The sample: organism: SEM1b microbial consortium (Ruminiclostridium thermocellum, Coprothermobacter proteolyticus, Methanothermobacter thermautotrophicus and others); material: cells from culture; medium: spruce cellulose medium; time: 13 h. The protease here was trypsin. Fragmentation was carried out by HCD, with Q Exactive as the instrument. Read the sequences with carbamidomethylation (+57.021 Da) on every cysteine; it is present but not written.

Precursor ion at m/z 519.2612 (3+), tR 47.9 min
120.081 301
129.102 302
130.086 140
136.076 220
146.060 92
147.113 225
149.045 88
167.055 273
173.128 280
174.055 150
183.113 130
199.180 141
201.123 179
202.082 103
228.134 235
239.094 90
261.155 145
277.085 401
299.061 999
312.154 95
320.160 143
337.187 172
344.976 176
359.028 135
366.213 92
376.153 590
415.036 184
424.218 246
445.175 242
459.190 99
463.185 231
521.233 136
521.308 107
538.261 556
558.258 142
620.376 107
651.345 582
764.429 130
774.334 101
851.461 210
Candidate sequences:
1. M(ox)EVSIESLLNSW(kyn)K, probability 0.90
Modifications: oxidation on M1 and oxidation to kynurenine on W12
Chemical formula: C67H110N16O24S
Theoretical neutral mass: 1554.7600 Da
Precursor error: +1.2 ppm
Bonds covered: 10 of 12
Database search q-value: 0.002
Protein: Uncharacterized protein (COPRO5265_1216, B5Y9S5)
Species: Coprothermobacter proteolyticus
Observed mass: 1554.762 Da
Residues the ladder does not order: M1-E2, I5-E6
Assigned peaks:
120.081 301 ?
129.102 302 y1-H2O
130.086 140 y1-NH3
136.076 220 ?
146.060 92 ?
147.113 225 y1
149.045 88 ?
167.055 273 ?
173.128 280 internal SI-CO
174.055 150 ?
183.113 130 internal SI-H2O
199.180 141 ?
201.123 179 internal SI
202.082 103 internal NS
228.134 235 internal LN
239.094 90 ?
261.155 145 ?
277.085 401 b2
299.061 999 ?
312.154 95 b3-CH4SO
320.160 143 y2-NH3
337.187 172 y2
344.976 176 ?
359.028 135 ?
366.213 92 ?
376.153 590 b3
415.036 184 ?
424.218 246 y3
445.175 242 b4-H2O
459.190 99 ?
463.185 231 b4
521.233 136 y4-NH3
521.308 107 ?
538.261 556 y4
558.258 142 b5-H2O
620.376 107 ?
651.345 582 y5
764.429 130 y6
774.334 101 b7-H2O
851.461 210 y7